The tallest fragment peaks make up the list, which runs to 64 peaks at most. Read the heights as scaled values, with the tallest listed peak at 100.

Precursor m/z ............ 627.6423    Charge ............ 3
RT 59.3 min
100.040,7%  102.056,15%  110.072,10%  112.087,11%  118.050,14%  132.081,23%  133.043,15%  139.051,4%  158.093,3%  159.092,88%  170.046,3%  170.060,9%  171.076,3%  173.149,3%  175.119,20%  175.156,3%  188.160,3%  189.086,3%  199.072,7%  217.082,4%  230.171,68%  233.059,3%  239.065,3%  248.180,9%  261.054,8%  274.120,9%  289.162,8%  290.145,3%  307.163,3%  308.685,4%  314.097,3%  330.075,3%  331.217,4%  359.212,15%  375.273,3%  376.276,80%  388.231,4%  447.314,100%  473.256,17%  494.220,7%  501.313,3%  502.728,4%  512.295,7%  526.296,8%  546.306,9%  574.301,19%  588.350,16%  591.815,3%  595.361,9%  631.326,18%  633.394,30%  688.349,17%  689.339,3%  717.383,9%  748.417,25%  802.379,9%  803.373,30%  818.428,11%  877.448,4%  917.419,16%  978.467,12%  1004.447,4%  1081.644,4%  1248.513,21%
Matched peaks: [(102.056, "imm E"), (159.092, "imm W"), (189.086, "int SE-CO"), (199.072, "int SE-H2O"), (217.082, "int SE"), (230.171, "whole tag"), (308.685, "y3-NH3++"), (331.217, "a1"), (359.212, "b1"), (376.276, "y1"), (447.314, "y2"), (473.256, "b2"), (546.306, "a3"), (574.301, "b3"), (631.326, "b4"), (633.394, "y3"), (688.349, "b5"), (748.417, "y4"), (803.373, "b6"), (877.448, "y5"), (917.419, "b7"), (1004.447, "b8"), (1248.513, "b10")]
Possible sequences: {"[+229.1629]-ENTGGN[+0.9840]NSEDWAK[+229.1629]": "80%", "[+229.1629]-ENTGGNN[+0.9840]SEDWAK[+229.1629]": "20%"}
From protein: Serotransferrin (TF, A0ABI7XZV6)
Taxon: Felis catus
Neutral mass: 1879.905 Da

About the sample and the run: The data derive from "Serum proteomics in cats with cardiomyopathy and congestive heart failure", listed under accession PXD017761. Sample: Felis catus. The sample: material: serum. Digestion protease: trypsin. Instrument | Q Exactive.